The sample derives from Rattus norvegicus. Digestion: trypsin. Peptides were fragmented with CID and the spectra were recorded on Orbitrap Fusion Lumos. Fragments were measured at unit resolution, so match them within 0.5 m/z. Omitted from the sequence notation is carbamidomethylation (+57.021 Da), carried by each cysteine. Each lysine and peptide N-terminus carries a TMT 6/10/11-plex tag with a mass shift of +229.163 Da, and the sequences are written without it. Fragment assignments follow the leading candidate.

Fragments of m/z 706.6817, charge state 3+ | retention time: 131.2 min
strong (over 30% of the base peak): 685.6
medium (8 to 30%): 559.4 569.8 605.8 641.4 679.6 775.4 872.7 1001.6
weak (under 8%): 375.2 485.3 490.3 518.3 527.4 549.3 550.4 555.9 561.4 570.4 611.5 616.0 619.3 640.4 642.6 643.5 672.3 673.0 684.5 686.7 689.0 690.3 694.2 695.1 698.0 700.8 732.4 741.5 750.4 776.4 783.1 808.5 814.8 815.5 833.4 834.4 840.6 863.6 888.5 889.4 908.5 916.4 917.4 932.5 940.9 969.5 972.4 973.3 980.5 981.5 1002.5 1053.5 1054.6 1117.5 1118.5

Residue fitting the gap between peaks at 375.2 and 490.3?
Here the gap is 115.1, a match for aspartate (D) with its residue mass of 115.0.

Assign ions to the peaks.
375.2 (y3+ +AER); 490.3 (y4+ +D); 619.3 (y5+ +E); 732.4 (y6+ +L); 833.4 (y7+ +T); 980.5 (y8+ +M(ox)); 1117.5 (y9+ +H); 559.4 (y9++); 616.0 (y10++ +L); 672.3 (y11++ +L); 775.4 (b5+); 888.5 (b6+ +L); 1001.6 (b7+ +L); 569.8 (b8++ +H); 872.7 (b13++); 685.6 (b10-NH3++); 776.4 (b5+ M+1); 834.4 (y7+ M+1); 889.4 (b6+ M+1); 981.5 (y8+ M+1); 1002.5 (b7+ M+1); 1118.5 (y9+ M+1)

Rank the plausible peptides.
TSQNDLLHM(ox)TLEDAER, 0.99

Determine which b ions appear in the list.
b5, b6, b7, b8 and b13.

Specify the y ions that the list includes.
y3, y4, y5, y6, y7, y8, y9, y10 and y11.